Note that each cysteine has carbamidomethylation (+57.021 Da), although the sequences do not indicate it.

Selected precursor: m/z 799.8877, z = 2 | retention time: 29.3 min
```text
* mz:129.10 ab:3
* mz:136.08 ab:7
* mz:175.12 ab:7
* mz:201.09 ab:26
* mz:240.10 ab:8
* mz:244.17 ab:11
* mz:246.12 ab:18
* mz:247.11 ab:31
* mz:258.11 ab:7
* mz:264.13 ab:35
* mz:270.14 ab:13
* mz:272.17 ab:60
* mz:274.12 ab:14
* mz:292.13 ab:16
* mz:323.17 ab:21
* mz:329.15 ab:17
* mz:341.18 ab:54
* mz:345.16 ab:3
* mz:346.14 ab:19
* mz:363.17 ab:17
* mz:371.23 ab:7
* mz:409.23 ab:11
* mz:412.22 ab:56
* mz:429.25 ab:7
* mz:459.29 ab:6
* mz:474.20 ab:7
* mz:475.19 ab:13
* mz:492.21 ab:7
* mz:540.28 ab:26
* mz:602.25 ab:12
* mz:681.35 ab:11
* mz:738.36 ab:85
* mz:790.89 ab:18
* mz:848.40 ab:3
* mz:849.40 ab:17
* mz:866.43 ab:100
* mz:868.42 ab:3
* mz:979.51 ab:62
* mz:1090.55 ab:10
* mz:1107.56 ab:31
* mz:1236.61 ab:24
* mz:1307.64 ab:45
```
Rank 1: QYAEQIQGGSQHPR, high
Modified residues: none
Chemical formula: C67H103N23O23
Calculated mass: 1597.7597 Da
Error: +0.7 ppm
Explained intensity: 73%
Cleavages seen: 10 of 13
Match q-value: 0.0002
Residues the ladder does not order: Q1-Y2, G9-Q11
Peaks accounted for:
| m/z | ion |
|---|---|
| 136.08 | immonium Y |
| 175.12 | y1 |
| 201.09 | internal AE |
| 240.10 | internal EQ-H2O |
| 258.11 | internal EQ |
| 264.13 | a2 |
| 272.17 | y2 |
| 274.12 | b2-H2O |
| 292.13 | b2 |
| 329.15 | internal AEQ |
| 345.16 | b3-H2O |
| 346.14 | b3-NH3 |
| 363.17 | b3 |
| 409.23 | y3 |
| 474.20 | b4-H2O |
| 475.19 | b4-NH3 |
| 492.21 | b4 |
| 602.25 | b5-H2O |
| 681.35 | y6 |
| 738.36 | y7 |
| 790.89 | p-H2O 2+ |
| 848.40 | y8-H2O |
| 849.40 | y8-NH3 |
| 866.43 | y8 |
| 979.51 | y9 |
| 1090.55 | y10-NH3 |
| 1107.56 | y10 |
| 1236.61 | y11 |
| 1307.64 | y12 |

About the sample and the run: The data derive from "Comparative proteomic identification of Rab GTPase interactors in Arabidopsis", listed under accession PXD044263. Derived from Arabidopsis thaliana. Liquid-grown seedling roots treated with NAA; DTSSP crosslinking, microsome solubilisation in CHAPS, anti-GFP magnetic bead co-IP; short SDS-PAGE, in-gel trypsin digestion; C18 nanoLC 60 min gradient, Q Exactive HF, top-12 HCD. Conditions of this sample: strain: Col-0; material: roots; treatment: naphthyl acetic acid; dose: 5 µM; time: 3 days after treatment (17 days growth); medium: 0.3x Murashige and Skoog, 1% sucrose, liquid; extract: anti-GFP co-immunoprecipitation of crosslinked microsomes. The proteins were cleaved with trypsin.